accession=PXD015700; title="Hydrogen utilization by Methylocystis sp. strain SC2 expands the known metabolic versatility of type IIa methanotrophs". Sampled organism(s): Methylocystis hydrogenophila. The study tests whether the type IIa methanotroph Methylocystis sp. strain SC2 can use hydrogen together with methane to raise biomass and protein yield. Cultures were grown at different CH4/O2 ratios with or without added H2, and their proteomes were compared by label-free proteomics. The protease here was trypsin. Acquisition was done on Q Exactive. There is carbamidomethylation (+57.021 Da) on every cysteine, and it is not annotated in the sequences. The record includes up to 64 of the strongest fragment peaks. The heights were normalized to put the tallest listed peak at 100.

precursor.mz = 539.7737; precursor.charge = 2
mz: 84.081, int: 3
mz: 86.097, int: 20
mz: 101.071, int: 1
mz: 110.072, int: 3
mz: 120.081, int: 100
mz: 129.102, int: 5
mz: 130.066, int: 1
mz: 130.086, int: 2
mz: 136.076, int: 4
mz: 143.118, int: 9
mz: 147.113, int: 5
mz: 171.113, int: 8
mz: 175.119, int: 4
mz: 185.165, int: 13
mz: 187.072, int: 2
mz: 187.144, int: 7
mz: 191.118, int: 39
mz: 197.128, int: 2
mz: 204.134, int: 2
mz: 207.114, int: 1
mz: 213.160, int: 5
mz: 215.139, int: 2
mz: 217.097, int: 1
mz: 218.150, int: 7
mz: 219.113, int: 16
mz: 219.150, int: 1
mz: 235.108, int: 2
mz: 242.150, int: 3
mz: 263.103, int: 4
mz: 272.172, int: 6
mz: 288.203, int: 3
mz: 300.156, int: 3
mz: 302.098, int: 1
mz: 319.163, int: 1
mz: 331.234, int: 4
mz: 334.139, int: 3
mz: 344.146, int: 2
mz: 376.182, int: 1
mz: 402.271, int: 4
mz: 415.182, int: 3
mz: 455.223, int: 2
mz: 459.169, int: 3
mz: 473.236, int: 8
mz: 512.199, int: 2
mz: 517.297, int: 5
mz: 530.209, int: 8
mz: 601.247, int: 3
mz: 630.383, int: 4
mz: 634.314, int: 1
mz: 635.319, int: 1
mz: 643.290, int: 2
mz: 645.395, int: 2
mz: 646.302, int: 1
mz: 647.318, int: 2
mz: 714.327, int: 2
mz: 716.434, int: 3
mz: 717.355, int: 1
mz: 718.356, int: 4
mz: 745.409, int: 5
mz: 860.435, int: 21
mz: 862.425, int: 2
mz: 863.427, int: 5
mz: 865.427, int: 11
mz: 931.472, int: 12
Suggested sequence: FADDLDALAK - favoured; FADDLDAIAK - outside chance
Ions assigned, assuming the first:
84.081 immonium K-NH3
86.097 immonium L/I
120.081 immonium F
129.102 y1-H2O
130.086 y1-NH3
147.113 y1
187.072 int. AD
191.118 a2
218.150 y2
219.113 b2
300.156 int. LDA
302.098 int. ADD
331.234 y3
334.139 b3
344.146 int. DDL
402.271 y4
415.182 int. ADDL
459.169 int. DDLD
517.297 y5
630.383 y6
745.409 y7
860.435 y8
931.472 y9